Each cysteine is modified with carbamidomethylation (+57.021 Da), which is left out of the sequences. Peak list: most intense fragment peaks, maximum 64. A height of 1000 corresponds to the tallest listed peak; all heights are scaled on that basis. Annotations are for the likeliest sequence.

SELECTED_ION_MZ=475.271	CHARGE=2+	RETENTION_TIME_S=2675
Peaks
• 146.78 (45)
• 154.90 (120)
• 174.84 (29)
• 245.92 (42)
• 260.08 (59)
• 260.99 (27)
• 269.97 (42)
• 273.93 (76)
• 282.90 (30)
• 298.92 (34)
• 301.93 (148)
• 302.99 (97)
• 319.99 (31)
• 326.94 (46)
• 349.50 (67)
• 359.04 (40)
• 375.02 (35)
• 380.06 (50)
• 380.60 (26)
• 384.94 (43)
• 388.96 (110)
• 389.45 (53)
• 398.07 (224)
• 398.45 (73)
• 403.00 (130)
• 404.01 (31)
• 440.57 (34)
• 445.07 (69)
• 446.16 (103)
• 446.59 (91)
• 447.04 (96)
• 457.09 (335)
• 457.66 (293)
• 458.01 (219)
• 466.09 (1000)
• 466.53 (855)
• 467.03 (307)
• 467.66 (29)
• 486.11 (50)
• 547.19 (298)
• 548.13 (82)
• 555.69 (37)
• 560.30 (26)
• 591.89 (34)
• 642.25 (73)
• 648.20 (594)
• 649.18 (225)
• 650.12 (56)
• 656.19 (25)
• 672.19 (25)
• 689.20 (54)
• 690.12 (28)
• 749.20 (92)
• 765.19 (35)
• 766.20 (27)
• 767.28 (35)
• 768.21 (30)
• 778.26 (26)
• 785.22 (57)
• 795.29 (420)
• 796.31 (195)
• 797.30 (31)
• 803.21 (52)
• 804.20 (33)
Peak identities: 260.08: y2, 359.04: y3, 446.16: y4, 547.19: y5, 648.20: y6, 795.29: y7, 398.07: y7²⁺, 446.59: y8²⁺, 154.90: b2, 301.93: b3, 403.00: b4, 803.21: b8, 778.26: y7-NH3, 384.94: b4-H2O, 486.11: b5-H2O, 672.19: b7-H2O, 785.22: b8-H2O, 375.02: a4, 466.09: precursor-H2O²⁺, 404.01: b4 isotope, 548.13: y5 isotope, 649.18: y6 isotope, 796.31: y7 isotope, 804.20: b8 isotope
Ranked matches:
1. GPFTTSVLK (almost certain, 99%)
Calculated monoisotopic mass: 948.5280 Da; Share of listed intensity explained: 52%; Precursor neutral mass: 948.527 Da

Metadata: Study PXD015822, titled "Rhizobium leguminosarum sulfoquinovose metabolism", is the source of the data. The sample is from Rhizobium cf. leguminosarum. Whole-cell lysates in SDS buffer, acetone precipitation, urea/thiourea resuspension, TCEP reduction, chloroacetamide alkylation, overnight trypsin digestion, C18 StageTip cleanup; label-free DDA on LTQ Orbitrap Elite. Recorded for this sample: material: whole cell lysate; treatment: sulfoquinovose. Digestion protease: trypsin. Instrument: LTQ Orbitrap Elite (fragmentation by CID). MS2 resolution: low (0.5 m/z tolerance).